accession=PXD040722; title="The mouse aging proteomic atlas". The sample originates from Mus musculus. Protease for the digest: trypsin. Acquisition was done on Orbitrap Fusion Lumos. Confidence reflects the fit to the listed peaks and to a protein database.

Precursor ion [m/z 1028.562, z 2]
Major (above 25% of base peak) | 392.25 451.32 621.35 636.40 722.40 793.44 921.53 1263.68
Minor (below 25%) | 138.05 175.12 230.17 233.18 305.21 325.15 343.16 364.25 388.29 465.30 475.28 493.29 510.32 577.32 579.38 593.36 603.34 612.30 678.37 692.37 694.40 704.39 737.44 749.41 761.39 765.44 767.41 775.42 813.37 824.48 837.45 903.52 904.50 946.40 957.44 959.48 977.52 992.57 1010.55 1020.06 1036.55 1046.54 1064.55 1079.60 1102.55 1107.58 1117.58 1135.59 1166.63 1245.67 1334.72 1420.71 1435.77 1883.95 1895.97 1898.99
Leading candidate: [TMTpro]-STQTAPSSAPSTGQK[TMTpro]
Estimated probability: 99%
Next best: none close
Calculated mass: 2055.1093 Da
Matched intensity: 81%
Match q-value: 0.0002
Organism: Mus musculus
Order not fixed by the main ion series: none
Peak identities: 451.32 -> y1 | 579.38 -> y2 | 636.40 -> y3 | 737.44 -> y4 | 824.48 -> y5 | 921.53 -> y6 | 992.57 -> y7 | 1079.60 -> y8 | 1166.63 -> y9 | 1263.68 -> y10 | 1334.72 -> y11 | 1435.77 -> y12 | 392.25 -> b1 | 493.29 -> b2 | 621.35 -> b3 | 722.40 -> b4 | 793.44 -> b5 | 977.52 -> b7 | 1064.55 -> b8 | 1135.59 -> b9 | 1420.71 -> b12 | 903.52 -> y6-H2O | 904.50 -> y6-NH3 | 1245.67 -> y10-H2O | 475.28 -> b2-H2O | 603.34 -> b3-H2O | 704.39 -> b4-H2O | 775.42 -> b5-H2O | 1046.54 -> b8-H2O | 1117.58 -> b9-H2O | 364.25 -> a1 | 465.30 -> a2 | 593.36 -> a3 | 694.40 -> a4 | 765.44 -> a5 | 1036.55 -> a8 | 343.16 -> internal-APSS | 305.21 -> intact tag